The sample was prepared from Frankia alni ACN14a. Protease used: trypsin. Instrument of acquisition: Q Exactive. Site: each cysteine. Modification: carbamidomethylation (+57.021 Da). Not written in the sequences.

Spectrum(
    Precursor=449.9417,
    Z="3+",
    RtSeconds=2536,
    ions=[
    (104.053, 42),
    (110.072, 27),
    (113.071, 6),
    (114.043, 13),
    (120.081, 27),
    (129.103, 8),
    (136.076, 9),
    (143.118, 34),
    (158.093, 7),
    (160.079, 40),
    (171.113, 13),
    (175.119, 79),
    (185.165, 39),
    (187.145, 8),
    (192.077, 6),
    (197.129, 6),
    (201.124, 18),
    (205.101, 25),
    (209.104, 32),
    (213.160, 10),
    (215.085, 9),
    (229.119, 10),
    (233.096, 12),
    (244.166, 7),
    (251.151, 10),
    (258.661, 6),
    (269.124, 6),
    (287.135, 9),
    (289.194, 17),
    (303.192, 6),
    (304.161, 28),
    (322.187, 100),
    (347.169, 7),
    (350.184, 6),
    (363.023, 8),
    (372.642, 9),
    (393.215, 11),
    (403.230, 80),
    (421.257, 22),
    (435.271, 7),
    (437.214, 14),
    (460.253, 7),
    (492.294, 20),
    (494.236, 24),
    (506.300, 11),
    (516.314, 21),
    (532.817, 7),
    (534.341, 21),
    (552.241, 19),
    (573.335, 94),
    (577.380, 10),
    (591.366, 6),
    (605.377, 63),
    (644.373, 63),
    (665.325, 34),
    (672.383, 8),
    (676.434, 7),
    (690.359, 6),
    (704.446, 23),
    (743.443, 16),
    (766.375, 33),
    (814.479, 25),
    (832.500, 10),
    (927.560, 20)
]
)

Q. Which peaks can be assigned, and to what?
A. 175.12: y1 +R, 304.16: y2 +E, 403.23: y3 +V, 516.31: y4 +L, 258.66: y4²⁺, 573.34: y5 +G, 644.37: y6 +A, 743.44: y7 +V, 814.48: y8 +A, 927.56: y9 +L, 532.82: y10²⁺ +H, 213.16: b2 +VI, 421.26: b4 +AH, 534.34: b5 +L, 605.38: b6 +A, 303.19: b6²⁺, 704.45: b7 +V, 832.50: b9 +AG, 158.09: y1-NH3, 287.14: y2-NH3, 185.17: a2, 577.38: a6, 143.12: int. AV-CO, 171.11: int. AV, 201.12: int. VE-CO, 209.10: int. AH, 229.12: int. VE, 251.15: int. HL, 322.19: int. IAH, 435.27: int. IAHL, 110.07: imm(H)

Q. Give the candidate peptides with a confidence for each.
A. VIAHLAVAGLVER (99%)

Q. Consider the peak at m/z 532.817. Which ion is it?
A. m/z: 532.817 | Ion: y10²⁺ | Description: the last 10 residues (HLAVAGLVER), charge 2+

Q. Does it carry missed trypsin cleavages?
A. Zero missed sites.

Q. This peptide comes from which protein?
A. MarR-family transcriptional regulator (FRAAL0115, Q0RUE5), residues 131 to 143.

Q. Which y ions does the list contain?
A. y1, y2, y3, y4, y5, y6, y7, y8, y9 and y10.